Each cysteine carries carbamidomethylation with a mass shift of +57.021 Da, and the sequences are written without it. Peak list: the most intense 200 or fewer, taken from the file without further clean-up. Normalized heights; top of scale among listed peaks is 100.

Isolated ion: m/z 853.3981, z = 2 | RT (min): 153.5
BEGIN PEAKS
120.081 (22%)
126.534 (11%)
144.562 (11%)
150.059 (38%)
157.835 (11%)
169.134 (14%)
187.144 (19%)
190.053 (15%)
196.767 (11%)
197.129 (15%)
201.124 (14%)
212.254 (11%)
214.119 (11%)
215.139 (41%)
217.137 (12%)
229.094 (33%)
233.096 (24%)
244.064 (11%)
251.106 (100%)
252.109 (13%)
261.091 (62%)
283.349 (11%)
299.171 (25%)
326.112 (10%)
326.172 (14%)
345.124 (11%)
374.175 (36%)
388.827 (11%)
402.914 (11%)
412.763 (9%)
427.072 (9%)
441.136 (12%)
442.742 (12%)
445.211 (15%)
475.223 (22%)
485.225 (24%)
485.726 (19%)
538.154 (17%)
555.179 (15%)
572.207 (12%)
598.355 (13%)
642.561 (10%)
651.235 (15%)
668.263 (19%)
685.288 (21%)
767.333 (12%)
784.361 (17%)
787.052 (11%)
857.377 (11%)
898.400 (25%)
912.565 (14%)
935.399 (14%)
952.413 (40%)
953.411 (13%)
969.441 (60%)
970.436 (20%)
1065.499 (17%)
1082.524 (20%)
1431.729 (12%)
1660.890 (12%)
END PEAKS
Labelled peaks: 251.106 y2 | 261.091 internal-ME | 969.441 b9 | 215.139 internal-LT | 952.413 b9-NH3 | 150.059 y1 | 374.175 internal-IME | 229.094 b2 | 299.171 internal-NAI | 898.400 b8 | 233.096 y2-H2O | 475.223 y4-H2O | 685.288 b6 | 970.436 b9 isotope | 1082.524 b10 | 187.144 internal-LT-CO | 668.263 b6-NH3 | 784.361 b7 | 1065.499 b10-NH3 | 445.211 internal-AIME | 555.179 b5-NH3 | 197.129 internal-LT-H2O | 953.411 b9-NH3 isotope | 252.109 y2 isotope | 572.207 b5 | 767.333 b7-NH3 | 214.119 internal-VN | 326.112 b3-NH3
Proposed peptide: NNNNDIVNAIMELTM (confidence 99%)
Modifications: none; Explained intensity: 64%; Bond coverage: 9 of 14; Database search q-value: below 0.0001; From protein: NAC-A/B domain-containing protein (naca, A0A8P4KR15); Protein's organism: Dicentrarchus labrax; Neutral mass: 1704.782 Da; Residues whose order the peaks leave open: N3-D5, M11-L13

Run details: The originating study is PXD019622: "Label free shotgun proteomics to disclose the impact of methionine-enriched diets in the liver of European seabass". organism=Dicentrarchus labrax. Protease for the digest: trypsin. Acquisition was done on Q Exactive.